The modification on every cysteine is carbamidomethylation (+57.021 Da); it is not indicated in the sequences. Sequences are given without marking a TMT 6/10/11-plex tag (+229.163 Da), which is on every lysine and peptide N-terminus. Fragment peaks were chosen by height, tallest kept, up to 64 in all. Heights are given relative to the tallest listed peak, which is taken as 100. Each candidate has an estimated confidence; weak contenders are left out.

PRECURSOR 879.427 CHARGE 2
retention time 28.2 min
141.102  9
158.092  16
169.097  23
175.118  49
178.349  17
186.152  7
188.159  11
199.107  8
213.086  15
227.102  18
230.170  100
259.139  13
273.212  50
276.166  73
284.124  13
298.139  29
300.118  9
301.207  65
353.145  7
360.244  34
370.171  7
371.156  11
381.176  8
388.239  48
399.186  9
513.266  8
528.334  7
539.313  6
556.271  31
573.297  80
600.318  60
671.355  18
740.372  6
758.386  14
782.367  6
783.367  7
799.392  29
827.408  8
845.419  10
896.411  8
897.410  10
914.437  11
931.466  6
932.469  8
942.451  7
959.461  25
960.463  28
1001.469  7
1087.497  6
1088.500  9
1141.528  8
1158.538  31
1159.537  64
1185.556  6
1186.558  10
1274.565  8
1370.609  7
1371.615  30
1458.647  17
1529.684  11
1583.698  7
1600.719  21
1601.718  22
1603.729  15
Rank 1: ASPDASSNPEPAETR
Confidence in the match: very strong, 99%
Competing matches: none close
PTMs: only the fixed ones | Molecular formula: C69[13C]4H117N20[15N]O29 | Share of listed intensity explained: 74% | Cleavages seen: 10 of 14 | Stretches of unproven order: P3-D4, P9-E10, P11-E13
Interpreted peaks:
141.102	internal PA-CO
158.092	y1-NH3
169.097	internal PA
175.118	y1
199.107	internal PE-CO
213.086	internal PD
227.102	internal PE
230.170	whole tag
259.139	y2-NH3
273.212	a1
276.166	y2
284.124	internal PDA
298.139	internal EPA
300.118	internal SPD
301.207	b1
360.244	a2
371.156	internal SPDA
388.239	b2
399.186	internal PAET
556.271	y5-NH3
573.297	y5
600.318	b4
671.355	b5
740.372	b6-H2O
758.386	b6
782.367	y7-NH3
799.392	y7
827.408	b7-H2O
845.419	b7
896.411	y8-NH3
931.466	a8
959.461	b8
960.463	b8 13C
1087.497	y10
1158.538	y11
1185.556	b10
1370.609	y13

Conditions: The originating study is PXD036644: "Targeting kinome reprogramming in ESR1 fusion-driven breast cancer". Species in the dataset: Homo sapiens and Mus musculus. Experimental condition: material: patient-derived xenograft tumor; clinical group: ER-positive breast cancer; fraction: 04. The proteins were cleaved with trypsin. Spectra were recorded on LTQ Orbitrap using HCD fragmentation.